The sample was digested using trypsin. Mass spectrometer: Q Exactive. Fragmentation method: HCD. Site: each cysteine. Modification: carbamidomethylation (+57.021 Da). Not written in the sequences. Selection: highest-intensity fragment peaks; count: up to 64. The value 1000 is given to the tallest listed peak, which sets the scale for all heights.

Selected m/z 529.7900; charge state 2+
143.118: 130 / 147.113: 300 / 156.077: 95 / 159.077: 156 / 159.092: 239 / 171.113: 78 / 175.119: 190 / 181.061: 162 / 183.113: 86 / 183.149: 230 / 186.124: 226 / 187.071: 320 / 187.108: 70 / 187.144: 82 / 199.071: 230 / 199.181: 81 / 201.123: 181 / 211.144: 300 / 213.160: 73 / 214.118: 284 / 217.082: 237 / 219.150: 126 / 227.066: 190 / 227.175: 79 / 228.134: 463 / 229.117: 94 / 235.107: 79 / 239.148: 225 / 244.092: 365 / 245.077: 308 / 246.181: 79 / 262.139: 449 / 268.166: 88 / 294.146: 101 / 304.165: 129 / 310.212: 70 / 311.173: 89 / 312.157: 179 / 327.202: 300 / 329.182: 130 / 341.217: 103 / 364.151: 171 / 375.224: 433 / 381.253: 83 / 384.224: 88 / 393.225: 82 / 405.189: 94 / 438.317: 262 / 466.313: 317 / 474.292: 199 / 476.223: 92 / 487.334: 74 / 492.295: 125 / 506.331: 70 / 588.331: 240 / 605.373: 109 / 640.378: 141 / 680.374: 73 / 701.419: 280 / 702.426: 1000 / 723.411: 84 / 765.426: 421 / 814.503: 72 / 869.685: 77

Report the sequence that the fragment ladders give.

With a charge of 2+, the precursor at m/z 529.7900 amounts to 1057.565 Da as a neutral molecule.

With water plus a proton (19.018) as the starting point, the y ladder from the C-terminus reads:
y1 147.113: +128.095 = K
y2 262.139: +115.026 = D
y3 375.224: +113.085 = L/I
y4 474.292: +99.068 = V
y5 588.331: +114.039 = N
y6 701.419: +113.088 = L/I
y7 814.503: +113.084 = L/I
Whole peptide (MH+) minus the last y ion: 244.07 = a mass that would fit D + E, or M(+15.99) + P

What the steps support is <gap 244.07>LLNVLDK; they leave the rest open. L is written for L/I.

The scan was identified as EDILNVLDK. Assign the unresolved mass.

ED weighs 244.070, for the gap of 244.07.
Calculated mass 1057.566 Da; observed 1057.565 Da.

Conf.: 0.99
Labelled peaks: y2 (262.14) | y3 (375.22) | b2 (245.08) | y1 (147.11) | internal LNV (327.20) | y6 (701.42) | y5 (588.33) | a2 (217.08) | y4 (474.29) | b2-H2O (227.07) | internal ILN (341.22) | y7 (814.50)